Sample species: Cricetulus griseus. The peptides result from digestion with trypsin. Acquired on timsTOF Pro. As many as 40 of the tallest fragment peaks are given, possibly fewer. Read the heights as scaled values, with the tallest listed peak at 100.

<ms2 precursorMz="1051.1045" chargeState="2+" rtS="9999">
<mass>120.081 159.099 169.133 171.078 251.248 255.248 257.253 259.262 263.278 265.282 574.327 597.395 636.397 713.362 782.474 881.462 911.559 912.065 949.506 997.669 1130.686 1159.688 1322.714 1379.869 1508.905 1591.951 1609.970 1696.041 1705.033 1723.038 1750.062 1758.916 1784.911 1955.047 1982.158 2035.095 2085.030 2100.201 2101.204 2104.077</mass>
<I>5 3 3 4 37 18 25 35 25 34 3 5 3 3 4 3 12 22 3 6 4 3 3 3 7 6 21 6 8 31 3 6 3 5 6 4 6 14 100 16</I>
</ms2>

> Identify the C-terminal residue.
Threonine, T.

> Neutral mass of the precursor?
With 1.00728 as the proton mass, (m/z − 1.00728) × 2 = 2100.194 Da.

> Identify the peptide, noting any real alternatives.
[TMTpro]-FK[TMTpro]LPVWETIVC[Carbamidomethyl]T
Estimated confidence: 99%

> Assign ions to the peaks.
mz,ion
120.081,immonium F
911.559,b10²⁺
912.065,b10²⁺ isotope
997.669,b3
1379.869,b6
1508.905,b7
1591.951,b8-H2O
1609.970,b8
1705.033,b9-H2O
1723.038,b9
1982.158,b11
2101.204,prec

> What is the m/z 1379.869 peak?
Ion b6 is the peak at m/z 1379.869: the first 6 residues (FKLPVW), charge 1+.